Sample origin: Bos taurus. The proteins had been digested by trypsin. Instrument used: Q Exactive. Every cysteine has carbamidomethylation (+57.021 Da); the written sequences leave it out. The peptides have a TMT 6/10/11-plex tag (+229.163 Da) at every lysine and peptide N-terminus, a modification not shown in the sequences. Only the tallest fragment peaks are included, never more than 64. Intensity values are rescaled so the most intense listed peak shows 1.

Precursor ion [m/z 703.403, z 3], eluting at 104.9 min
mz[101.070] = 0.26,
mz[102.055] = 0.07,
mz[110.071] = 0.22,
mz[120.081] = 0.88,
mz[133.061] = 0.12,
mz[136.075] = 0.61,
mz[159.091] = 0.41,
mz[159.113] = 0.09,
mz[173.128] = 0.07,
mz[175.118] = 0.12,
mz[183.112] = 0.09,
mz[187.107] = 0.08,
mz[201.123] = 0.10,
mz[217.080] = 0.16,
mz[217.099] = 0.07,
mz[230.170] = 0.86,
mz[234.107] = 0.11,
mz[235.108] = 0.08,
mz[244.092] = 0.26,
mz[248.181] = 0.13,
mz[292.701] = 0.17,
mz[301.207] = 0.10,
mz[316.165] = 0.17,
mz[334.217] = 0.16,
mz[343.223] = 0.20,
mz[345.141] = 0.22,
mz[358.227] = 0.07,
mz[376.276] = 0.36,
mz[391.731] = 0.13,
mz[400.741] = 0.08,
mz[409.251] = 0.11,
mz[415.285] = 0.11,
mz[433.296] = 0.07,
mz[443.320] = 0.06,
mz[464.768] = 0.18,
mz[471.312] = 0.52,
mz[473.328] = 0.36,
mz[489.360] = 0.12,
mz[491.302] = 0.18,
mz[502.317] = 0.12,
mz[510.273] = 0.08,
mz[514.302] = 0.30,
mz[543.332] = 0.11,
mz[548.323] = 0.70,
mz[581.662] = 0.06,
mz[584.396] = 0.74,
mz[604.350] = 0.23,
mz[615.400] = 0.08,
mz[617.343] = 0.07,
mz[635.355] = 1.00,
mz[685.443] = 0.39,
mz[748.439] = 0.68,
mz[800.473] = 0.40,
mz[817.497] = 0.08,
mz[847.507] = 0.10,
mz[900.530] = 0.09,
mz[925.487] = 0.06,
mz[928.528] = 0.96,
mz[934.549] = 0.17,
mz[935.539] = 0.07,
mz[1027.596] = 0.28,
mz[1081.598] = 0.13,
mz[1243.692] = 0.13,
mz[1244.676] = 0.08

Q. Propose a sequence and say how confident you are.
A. AGIITDQVFSVLSGKD
Reliability: confident

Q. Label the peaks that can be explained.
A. 101.070 Imm-Q, 120.081 Imm-F, 159.113 int(SV-28), 173.128 int(LS-28), 183.112 int(LS-18), 187.107 int(SV), 201.123 int(LS), 217.080 int(TD), 217.099 int(FS-18), 230.170 whole tag, 235.108 int(FS), 244.092 int(DQ), 301.207 b1, 345.141 int(TDQ), 358.227 b2, 415.285 int(GK), 443.320 a3, 471.312 b3, 491.302 y2, 502.317 int(SGK), 548.323 y3, 584.396 b4, 615.400 int(LSGK), 617.343 y4-18, 635.355 y4, 685.443 b5, 748.439 y5, 800.473 b6, 847.507 y6, 900.530 a7, 928.528 b7, 1027.596 b8, 1081.598 y8, 1243.692 b10-18, 1244.676 b10-17